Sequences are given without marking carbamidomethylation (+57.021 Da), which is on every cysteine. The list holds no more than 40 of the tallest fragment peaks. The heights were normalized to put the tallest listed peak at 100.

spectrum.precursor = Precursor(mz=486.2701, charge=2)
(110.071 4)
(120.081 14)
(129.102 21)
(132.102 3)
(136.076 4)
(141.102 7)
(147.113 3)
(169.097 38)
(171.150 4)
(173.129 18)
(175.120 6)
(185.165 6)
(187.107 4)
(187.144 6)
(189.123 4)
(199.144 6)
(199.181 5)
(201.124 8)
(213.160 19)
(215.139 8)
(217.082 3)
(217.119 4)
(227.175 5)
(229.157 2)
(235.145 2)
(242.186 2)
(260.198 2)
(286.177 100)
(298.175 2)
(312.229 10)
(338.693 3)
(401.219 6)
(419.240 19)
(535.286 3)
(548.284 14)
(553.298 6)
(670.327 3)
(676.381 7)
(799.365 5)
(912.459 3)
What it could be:
1. QVVPEPFR (outside chance, 35%)
2. another sequence or form (favoured, 65%)
Ion assignments:
(110.071 4) "unassigned"
(120.081 14) "immonium F"
(129.102 21) "unassigned"
(132.102 3) "unassigned"
(136.076 4) "unassigned"
(141.102 7) "unassigned"
(147.113 3) "unassigned"
(169.097 38) "unassigned"
(171.150 4) "unassigned"
(173.129 18) "unassigned"
(175.120 6) "y1"
(185.165 6) "unassigned"
(187.107 4) "unassigned"
(187.144 6) "unassigned"
(189.123 4) "unassigned"
(199.144 6) "unassigned"
(199.181 5) "unassigned"
(201.124 8) "unassigned"
(213.160 19) "unassigned"
(215.139 8) "unassigned"
(217.082 3) "unassigned"
(217.119 4) "unassigned"
(227.175 5) "unassigned"
(229.157 2) "unassigned"
(235.145 2) "unassigned"
(242.186 2) "unassigned"
(260.198 2) "unassigned"
(286.177 100) "unassigned"
(298.175 2) "unassigned"
(312.229 10) "unassigned"
(338.693 3) "unassigned"
(401.219 6) "unassigned"
(419.240 19) "y3"
(535.286 3) "b5-H2O"
(548.284 14) "y4"
(553.298 6) "b5"
(670.327 3) "unassigned"
(676.381 7) "unassigned"
(799.365 5) "unassigned"
(912.459 3) "unassigned"

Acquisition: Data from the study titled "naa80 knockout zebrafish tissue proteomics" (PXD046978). The sample derives from Danio rerio. Sample conditions: material: gut; genotype: wild type. The protein sample was treated with trypsin for digestion. Mass spectrometer Orbitrap Exploris 480, fragmentation HCD.